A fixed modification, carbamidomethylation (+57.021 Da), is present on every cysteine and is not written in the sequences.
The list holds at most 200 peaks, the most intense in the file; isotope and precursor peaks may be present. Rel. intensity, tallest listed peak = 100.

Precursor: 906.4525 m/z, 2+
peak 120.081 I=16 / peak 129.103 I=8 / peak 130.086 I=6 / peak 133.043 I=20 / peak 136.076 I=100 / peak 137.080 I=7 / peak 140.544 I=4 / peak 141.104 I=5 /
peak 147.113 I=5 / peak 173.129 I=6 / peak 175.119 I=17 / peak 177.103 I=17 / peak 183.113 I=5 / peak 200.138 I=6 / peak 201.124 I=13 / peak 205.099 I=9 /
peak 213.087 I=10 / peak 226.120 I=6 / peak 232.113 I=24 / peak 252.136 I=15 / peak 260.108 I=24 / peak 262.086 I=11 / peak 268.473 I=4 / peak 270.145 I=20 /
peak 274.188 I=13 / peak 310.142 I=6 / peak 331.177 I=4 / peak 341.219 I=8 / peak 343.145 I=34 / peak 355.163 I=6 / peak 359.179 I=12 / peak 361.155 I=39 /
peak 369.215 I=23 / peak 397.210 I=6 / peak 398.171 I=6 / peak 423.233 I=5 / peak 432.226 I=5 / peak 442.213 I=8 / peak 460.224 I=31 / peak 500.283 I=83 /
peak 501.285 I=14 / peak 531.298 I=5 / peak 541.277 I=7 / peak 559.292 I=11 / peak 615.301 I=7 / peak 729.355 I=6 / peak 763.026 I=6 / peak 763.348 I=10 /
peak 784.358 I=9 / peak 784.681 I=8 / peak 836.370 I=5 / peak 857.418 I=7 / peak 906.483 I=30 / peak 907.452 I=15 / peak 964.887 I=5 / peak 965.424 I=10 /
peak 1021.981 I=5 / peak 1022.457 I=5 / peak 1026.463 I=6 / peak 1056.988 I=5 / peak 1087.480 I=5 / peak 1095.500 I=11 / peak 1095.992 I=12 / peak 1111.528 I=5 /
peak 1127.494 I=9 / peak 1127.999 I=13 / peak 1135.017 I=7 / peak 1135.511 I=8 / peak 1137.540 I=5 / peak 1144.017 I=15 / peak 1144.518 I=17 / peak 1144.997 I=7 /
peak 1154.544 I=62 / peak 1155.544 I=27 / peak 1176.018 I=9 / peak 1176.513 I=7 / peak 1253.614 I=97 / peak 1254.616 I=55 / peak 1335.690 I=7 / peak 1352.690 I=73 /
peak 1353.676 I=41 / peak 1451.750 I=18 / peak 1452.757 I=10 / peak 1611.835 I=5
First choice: VTCVVVDIS(-18.01)QNDPEVR (weak, 55%); or VTCVVVD(-18.01)ISQNDPEVR (very weak, 35%)
Measured neutral mass: 1810.890 Da
Labelled peaks (top candidate): 1253.614 [y11] | 500.283 [y4] | 1352.690 [y12] | 1154.544 [y10] | 1254.616 [y11 M+1] | 361.155 [b3] | 343.145 [b3-H2O] | 460.224 [b4] | 1155.544 [y10 M+1] | 260.108 [int. CV] | 232.113 [int. CV-CO] | 133.043 [imm C(cam)] | 1451.750 [y13] | 175.119 [y1] | 501.285 [y4 M+1] | 274.188 [y2] | 201.124 [b2] | 559.292 [b5] | 262.086 [int. TC] | 1452.757 [y13 M+1] | 213.087 [int. DP] | 442.213 [b4-H2O] | 541.277 [b5-H2O] | 857.418 [y7] | 173.129 [a2] | 729.355 [y6] | 397.210 [int. VDIS(-18.01)] | 183.113 [b2-H2O] | 432.226 [a4] | 531.298 [a5]

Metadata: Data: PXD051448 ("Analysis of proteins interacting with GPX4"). The biological material was derived from Homo sapiens. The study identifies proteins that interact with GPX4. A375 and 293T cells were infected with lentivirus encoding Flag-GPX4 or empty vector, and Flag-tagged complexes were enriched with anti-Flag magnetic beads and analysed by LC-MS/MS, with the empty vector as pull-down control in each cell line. Experimental condition: strain: A375; material: cell lysate; genotype: overexpression of Flag-GPX4; extract: anti-Flag immunoprecipitation. Digestion protease: trypsin. The mass spectrometer used was LTQ Orbitrap, with HCD as the fragmentation method.